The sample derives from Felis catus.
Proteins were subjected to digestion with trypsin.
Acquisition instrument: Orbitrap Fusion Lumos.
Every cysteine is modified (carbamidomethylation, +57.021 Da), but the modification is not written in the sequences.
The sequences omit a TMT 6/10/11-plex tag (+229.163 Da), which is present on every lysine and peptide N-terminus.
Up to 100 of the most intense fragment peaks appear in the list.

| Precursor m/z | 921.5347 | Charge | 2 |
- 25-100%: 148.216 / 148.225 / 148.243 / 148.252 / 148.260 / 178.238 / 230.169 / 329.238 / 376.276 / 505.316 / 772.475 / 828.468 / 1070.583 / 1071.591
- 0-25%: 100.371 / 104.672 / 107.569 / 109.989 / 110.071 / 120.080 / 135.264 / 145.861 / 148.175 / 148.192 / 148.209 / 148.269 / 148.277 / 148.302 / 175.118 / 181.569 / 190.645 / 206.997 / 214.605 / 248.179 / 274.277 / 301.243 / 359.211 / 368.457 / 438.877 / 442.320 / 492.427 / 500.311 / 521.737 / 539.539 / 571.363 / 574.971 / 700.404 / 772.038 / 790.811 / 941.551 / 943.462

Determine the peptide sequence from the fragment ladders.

The uncharged mass of the precursor at m/z 921.5347 (2+) is 1841.055 Da.

y series, reading in from the C-terminus, initial value water plus a proton (19.018):
y1 376.276: +357.258 = K(+229.16)
y2 505.316: +129.040 = E
y 772.475: +267.159 = residues left unassigned
Step from the last y ion to MH+: 1069.59 = residues left unassigned

The b-ion series, read from the N-terminus, with a start of 1.007 (one proton):
b1 329.238: +328.231 = V with the terminal +229.16
b2 442.320: +113.082 = L/I
b3 571.363: +129.043 = E
b4 700.404: +129.041 = E
b5 828.468: +128.064 = Q
b6 941.551: +113.083 = L/I
b7 1070.583: +129.032 = E

Sequence with mass gaps: VLEEQLE<267.159>EK. Any L could be I.

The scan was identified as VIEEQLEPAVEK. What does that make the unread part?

PAV accounts for the 267.159 gap (calc. 267.158).
The whole peptide comes to 1841.055 Da, against 1841.055 measured.

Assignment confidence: 99%
Ions assigned:
m/z 230.17: intact tag
m/z 301.24: a1
m/z 329.24: b1
m/z 376.28: y1
m/z 442.32: b2
m/z 505.32: y2
m/z 571.36: b3
m/z 700.40: b4
m/z 772.48: y5
m/z 828.47: b5
m/z 941.55: b6
m/z 1070.58: b7
m/z 1071.59: b7 iso1